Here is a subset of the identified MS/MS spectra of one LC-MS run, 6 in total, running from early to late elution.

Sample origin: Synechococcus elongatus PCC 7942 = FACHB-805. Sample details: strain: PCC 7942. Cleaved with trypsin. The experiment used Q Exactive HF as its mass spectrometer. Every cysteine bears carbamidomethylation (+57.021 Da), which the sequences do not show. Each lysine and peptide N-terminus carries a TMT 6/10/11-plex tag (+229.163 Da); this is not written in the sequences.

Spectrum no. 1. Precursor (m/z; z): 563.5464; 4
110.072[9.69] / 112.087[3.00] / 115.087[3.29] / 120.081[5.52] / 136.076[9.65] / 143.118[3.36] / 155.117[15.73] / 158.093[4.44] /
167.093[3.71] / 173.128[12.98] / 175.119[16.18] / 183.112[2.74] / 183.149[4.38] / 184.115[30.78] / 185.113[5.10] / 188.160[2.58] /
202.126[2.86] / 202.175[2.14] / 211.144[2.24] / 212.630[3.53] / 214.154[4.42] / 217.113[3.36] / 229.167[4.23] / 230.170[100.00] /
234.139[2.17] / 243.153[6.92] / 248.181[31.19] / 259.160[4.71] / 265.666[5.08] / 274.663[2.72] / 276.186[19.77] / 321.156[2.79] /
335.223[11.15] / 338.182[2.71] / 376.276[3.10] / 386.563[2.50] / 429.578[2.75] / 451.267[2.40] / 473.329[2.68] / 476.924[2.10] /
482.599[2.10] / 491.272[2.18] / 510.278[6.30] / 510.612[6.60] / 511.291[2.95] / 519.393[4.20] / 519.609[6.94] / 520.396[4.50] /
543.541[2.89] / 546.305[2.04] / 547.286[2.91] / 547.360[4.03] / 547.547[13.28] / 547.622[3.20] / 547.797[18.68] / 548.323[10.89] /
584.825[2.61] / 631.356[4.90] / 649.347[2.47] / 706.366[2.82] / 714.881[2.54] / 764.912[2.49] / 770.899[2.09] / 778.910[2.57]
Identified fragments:
y1 +R	175.12
y2 +Y	338.18
y3 +L	451.27
y4 +P	548.32
y4++	274.66
b3++ +SGR	265.67
b12++	714.88
b12+++	476.92
b13++ +Q	778.91
b13+++	519.61
y1-NH3	158.09
y2-NH3	321.16
y5-CH4SO	631.36
b8-NH3++	511.29
b9-NH3++	584.83
b10-NH3++	649.35
b12-NH3++	706.37
p-CH4SO++++	547.55
immonium R-NH3	112.09
immonium F	120.08
immonium Y	136.08
intact tag	230.17
p-CH4SO++++ isotope	547.80
Best match: SGRPTRPGFEGGQM(ox)PLYR (90%)
Elemental formula: C95[13C]4H156N29[15N]O28S; Matched intensity: 48%; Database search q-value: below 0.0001; Protein's organism: Synechococcus elongatus; Measured neutral mass: 2250.156 Da; Order not fixed by the main ion series: S1-R3, P4-G12

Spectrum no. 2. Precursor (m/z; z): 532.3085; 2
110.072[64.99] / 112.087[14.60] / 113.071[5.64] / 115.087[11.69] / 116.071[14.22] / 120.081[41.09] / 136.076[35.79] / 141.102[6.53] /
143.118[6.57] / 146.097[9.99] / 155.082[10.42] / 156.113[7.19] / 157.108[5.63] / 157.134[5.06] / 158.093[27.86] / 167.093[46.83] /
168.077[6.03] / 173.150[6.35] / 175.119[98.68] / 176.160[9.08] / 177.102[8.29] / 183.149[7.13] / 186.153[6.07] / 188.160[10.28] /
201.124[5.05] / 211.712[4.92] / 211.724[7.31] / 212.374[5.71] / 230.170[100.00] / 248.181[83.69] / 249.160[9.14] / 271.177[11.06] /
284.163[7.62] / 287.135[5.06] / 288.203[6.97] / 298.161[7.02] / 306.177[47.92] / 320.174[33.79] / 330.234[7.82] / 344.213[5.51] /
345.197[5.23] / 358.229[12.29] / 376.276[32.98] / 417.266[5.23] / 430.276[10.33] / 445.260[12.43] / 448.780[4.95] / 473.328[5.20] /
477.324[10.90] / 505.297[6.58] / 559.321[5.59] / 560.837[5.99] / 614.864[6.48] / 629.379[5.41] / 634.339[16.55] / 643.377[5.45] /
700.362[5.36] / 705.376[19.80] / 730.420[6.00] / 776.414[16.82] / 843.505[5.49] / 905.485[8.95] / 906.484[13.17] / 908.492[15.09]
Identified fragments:
y1 +R	175.12
y2 +L	288.20
y4 +AA	430.28
y5 +E	559.32
b1 +Q	358.23
b2 +F	505.30
b3 +E	634.34
b4 +A	705.38
b5 +A	776.41
y1-H2O	157.11
y1-NH3	158.09
y2-NH3	271.18
a1	330.23
immonium R-NH3	112.09
immonium F	120.08
intact tag	230.17
Best match: QFEAALR (99%)
Elemental formula: C45[13C]4H79N12[15N]O13; Matched intensity: 38%; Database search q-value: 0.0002; Protein's organism: Synechococcus elongatus; Measured neutral mass: 1062.602 Da; Order not fixed by the main ion series: none

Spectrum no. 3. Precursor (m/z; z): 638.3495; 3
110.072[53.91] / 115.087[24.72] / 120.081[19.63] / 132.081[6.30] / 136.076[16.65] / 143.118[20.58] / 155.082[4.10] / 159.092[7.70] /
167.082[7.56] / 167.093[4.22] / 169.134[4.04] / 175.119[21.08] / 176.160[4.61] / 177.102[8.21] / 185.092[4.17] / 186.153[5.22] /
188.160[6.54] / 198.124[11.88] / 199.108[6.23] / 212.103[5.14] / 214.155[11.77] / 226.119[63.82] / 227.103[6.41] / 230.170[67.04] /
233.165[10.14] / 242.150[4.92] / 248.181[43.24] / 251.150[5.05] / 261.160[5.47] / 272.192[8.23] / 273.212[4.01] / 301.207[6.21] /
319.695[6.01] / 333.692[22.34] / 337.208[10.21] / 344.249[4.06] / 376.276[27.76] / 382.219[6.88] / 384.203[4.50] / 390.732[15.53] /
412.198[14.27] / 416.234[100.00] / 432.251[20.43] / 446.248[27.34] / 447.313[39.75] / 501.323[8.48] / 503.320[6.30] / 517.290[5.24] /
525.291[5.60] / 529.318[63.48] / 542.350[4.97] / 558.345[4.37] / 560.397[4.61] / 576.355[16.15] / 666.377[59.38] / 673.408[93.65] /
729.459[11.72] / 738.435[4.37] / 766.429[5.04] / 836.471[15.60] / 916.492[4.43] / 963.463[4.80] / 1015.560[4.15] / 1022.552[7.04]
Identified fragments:
y1 +K	376.28
y2 +A	447.31
y3 +E	576.36
y4 +P	673.41
y4++	337.21
y5 +Y	836.47
y6 +W	1022.55
b1 +A	301.21
b2 +D	416.23
b3 +I	529.32
b4 +H	666.38
b4++	333.69
b5++ +P	382.22
b6++ +Q	446.25
y3-H2O	558.35
a1	273.21
a3	501.32
int(PQ-CO)	198.12
int(PE-CO)	199.11
int(PQ)	226.12
int(PE)	227.10
int(IH)	251.15
int(PQW)	412.20
immonium H	110.07
immonium Y	136.08
immonium W	159.09
intact tag	230.17
Best match: ADIHPQWYPEAK (99%)
Elemental formula: C84[13C]8H135N19[15N]2O23; Matched intensity: 69%; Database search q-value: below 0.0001; Protein's organism: Synechococcus elongatus; Measured neutral mass: 1912.027 Da; Order not fixed by the main ion series: none

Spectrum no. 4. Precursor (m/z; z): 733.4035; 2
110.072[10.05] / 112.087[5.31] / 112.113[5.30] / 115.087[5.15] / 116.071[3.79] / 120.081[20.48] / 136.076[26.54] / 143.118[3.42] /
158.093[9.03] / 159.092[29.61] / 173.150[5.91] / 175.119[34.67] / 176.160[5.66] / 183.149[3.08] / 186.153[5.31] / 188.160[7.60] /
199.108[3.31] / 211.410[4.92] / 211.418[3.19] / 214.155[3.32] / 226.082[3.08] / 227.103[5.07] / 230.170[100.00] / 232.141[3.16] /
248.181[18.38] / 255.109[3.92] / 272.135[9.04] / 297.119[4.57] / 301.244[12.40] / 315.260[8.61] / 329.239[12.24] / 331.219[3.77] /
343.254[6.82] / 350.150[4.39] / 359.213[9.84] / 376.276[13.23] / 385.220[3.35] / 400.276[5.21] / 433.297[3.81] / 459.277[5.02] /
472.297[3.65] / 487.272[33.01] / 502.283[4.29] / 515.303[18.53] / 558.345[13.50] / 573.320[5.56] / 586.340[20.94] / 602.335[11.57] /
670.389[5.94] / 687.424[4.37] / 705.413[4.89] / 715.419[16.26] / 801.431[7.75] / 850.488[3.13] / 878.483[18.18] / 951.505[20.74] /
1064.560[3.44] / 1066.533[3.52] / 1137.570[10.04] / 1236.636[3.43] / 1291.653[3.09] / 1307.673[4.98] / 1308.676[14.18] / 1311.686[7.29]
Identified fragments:
y1 +R	175.12
y7	951.51
y8 +D	1066.53
y9 +A	1137.57
b1 +V	329.24
b2 +A	400.28
b3 +D	515.30
b4 +S	602.34
b5 +I	715.42
b6 +Y	878.48
b7 +W	1064.56
y1-NH3	158.09
y2-NH3	272.14
y3-NH3	385.22
a1	301.24
a5	687.42
a6	850.49
immonium R-NH3	112.09
immonium Y	136.08
immonium W	159.09
intact tag	230.17
Best match: VADSIYWLNR (99%)
Elemental formula: C65[13C]4H105N16[15N]O18; Matched intensity: 53%; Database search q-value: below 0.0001; Protein's organism: Synechococcus elongatus; Measured neutral mass: 1464.792 Da; Order not fixed by the main ion series: L8-N9

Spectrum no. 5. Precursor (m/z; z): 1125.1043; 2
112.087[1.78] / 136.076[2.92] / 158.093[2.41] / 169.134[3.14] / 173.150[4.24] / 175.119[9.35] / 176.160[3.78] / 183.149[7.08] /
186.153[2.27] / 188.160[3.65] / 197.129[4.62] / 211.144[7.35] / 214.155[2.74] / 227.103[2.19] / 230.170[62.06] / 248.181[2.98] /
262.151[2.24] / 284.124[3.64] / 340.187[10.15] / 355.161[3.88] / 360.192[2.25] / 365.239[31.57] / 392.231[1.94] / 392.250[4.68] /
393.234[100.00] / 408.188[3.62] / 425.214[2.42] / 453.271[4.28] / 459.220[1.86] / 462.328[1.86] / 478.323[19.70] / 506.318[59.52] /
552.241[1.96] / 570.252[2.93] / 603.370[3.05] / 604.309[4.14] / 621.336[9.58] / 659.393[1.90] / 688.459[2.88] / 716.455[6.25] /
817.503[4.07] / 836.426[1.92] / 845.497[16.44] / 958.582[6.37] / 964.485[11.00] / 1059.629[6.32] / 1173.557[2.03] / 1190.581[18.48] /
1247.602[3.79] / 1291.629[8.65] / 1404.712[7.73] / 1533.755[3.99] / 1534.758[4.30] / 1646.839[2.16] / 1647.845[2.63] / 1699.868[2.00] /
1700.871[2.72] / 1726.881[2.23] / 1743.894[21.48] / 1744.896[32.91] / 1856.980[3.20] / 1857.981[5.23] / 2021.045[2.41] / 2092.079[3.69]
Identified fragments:
y1 +R	175.12
y2 +S	262.15
y3 +Y	425.21
y5 +PV	621.34
y7 +SQ	836.43
y9 +GA	964.49
y11 +PE	1190.58
y12 +T	1291.63
y13 +I	1404.71
y14 +E	1533.76
y15 +L	1646.84
y16 +P	1743.89
y17 +L	1856.98
b1 +Y	393.23
b2 +L	506.32
b3 +P	603.37
b4 +L	716.46
b5 +E	845.50
b6 +I	958.58
b7 +T	1059.63
y1-NH3	158.09
y3-NH3	408.19
y5-NH3	604.31
y11-NH3	1173.56
y16-NH3	1726.88
a1	365.24
a2	478.32
a4	688.46
a5	817.50
int(PV-CO)	169.13
int(LP-CO)	183.15
int(PV)	197.13
int(LP)	211.14
int(PE)	227.10
int(PEG)	284.12
int(PLE)	340.19
int(PEGA)	355.16
int(PVY)	360.19
int(LPLE)	453.27
int(PEGASQ)	570.25
immonium R-NH3	112.09
immonium Y	136.08
intact tag	230.17
y14 isotope	1534.76
y15 isotope	1647.85
y16 isotope	1744.90
y17 isotope	1857.98
Best match: YLPLEITPEGASQPVYSR (99%)
Elemental formula: C100[13C]4H162N23[15N]O31; Matched intensity: 92%; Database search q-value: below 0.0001; Protein's organism: Synechococcus elongatus; Measured neutral mass: 2248.194 Da; Order not fixed by the main ion series: P8-E9, G10-A11, S12-Q13, P14-V15

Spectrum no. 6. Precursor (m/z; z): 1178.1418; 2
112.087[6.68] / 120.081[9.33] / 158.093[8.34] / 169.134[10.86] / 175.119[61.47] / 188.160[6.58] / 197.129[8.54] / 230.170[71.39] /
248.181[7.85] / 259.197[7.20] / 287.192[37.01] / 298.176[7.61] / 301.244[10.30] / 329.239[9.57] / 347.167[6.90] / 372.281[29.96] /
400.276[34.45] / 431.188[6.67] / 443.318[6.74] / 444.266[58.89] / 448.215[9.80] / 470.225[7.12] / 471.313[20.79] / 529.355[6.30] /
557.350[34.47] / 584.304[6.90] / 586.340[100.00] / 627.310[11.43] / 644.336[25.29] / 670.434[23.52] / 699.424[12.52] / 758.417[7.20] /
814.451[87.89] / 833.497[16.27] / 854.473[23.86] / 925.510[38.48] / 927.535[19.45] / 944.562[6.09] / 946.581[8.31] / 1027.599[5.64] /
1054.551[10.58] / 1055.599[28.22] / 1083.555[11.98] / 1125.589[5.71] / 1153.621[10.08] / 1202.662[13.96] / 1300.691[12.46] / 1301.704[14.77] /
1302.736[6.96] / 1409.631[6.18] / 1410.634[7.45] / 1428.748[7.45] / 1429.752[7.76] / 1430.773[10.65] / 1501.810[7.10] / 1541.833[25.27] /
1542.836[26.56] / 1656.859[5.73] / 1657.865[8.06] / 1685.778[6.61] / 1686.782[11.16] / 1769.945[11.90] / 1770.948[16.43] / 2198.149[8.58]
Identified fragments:
y1 +R	175.12
y3 +GD	347.17
y4 +T	448.22
y6 +PV	644.34
y8 +PL	854.47
y9 +A	925.51
y10 +E	1054.55
y11 +V	1153.62
y12 +F	1300.69
y13 +Q	1428.75
y14 +L	1541.83
y15 +D	1656.86
y16 +L	1769.95
b1 +G	287.19
b2 +L	400.28
b3 +A	471.31
b4 +D	586.34
b5 +L	699.42
b6 +D	814.45
b7 +L	927.54
b8 +Q	1055.60
b9 +F	1202.66
b11 +VE	1430.77
b12 +A	1501.81
y1-NH3	158.09
y4-NH3	431.19
y6-NH3	627.31
a1	259.20
a2	372.28
a3	443.32
a8	1027.60
int(PV-CO)	169.13
int(PV)	197.13
int(PVT)	298.18
int(PVTGD)	470.23
immonium R-NH3	112.09
immonium F	120.08
intact tag	230.17
y12 isotope	1301.70
y13 isotope	1429.75
y14 isotope	1542.84
y15 isotope	1657.87
y16 isotope	1770.95
Best match: GLADLDLQFVEAPLPVTGDR (99%)
Elemental formula: C103[13C]4H172N25[15N]O33; Matched intensity: 77%; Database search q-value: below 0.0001; Protein's organism: Synechococcus elongatus; Measured neutral mass: 2354.269 Da; Order not fixed by the main ion series: P13-L14, P15-V16, G18-D19